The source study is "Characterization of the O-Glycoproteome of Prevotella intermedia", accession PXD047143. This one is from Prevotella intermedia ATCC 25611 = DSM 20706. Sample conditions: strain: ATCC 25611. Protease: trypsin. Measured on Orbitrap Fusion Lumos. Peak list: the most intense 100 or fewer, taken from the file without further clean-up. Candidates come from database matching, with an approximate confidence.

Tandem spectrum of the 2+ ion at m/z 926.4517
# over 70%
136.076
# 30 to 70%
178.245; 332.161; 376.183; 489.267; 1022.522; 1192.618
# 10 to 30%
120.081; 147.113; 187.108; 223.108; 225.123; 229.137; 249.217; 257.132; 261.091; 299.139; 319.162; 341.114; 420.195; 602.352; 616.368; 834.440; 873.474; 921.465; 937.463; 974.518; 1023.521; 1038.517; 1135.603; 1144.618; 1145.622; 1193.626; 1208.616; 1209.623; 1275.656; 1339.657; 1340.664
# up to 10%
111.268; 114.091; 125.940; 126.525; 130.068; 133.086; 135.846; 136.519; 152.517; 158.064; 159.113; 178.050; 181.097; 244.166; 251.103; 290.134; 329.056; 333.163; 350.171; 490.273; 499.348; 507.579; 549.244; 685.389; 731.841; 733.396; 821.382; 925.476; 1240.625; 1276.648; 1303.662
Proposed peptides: {"VSYYM(+15.99)GLTSTMLLGGDK": "high"}
Calculated mass: 1850.8794 Da; Mass error: +5.1 ppm; Matched intensity: 55%; Bonds covered: 14 of 16; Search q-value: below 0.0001; Observed mass: 1850.889 Da
Peak labels: 136.076 -> immonium Y | 147.113 -> y1 | 159.113 -> a2 | 187.108 -> b2 | 223.108 -> int SY-CO | 251.103 -> int SY | 290.134 -> int TST | 319.162 -> y3 | 332.161 -> b3-H2O | 333.163 -> b3-H2O isotope | 350.171 -> b3 | 376.183 -> y4 | 489.267 -> y5 | 490.273 -> y5 isotope | 602.352 -> y6 | 733.396 -> y7 | 834.440 -> y8 | 921.465 -> y9 | 1022.522 -> y10 | 1023.521 -> y10 isotope | 1135.603 -> y11 | 1192.618 -> y12 | 1193.626 -> y12 isotope | 1275.656 -> y13-CH4SO | 1276.648 -> y13-CH4SO isotope | 1339.657 -> y13 | 1340.664 -> y13 isotope